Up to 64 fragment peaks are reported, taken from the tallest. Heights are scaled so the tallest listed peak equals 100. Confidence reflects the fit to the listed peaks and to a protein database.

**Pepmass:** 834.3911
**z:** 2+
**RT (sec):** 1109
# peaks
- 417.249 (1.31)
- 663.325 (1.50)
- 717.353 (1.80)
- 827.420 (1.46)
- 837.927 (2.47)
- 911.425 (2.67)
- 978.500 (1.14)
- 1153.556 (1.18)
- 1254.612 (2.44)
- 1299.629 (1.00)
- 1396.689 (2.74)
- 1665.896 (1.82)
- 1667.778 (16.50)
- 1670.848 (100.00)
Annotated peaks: 911.425: y9, 1153.556: y11, 1667.778: prec
Potential peptides:
* GFYFNKPTGYGSSSR, 0.60
* something unlisted, 0.40

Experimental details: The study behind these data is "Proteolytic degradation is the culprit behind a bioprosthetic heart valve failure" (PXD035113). The sample is from Homo sapiens. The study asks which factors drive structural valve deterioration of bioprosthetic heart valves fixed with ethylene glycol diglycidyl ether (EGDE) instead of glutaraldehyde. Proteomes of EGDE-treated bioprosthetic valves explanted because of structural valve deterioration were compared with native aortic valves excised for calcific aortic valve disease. Digestion was done with trypsin. Mass spectrometer used: maXis.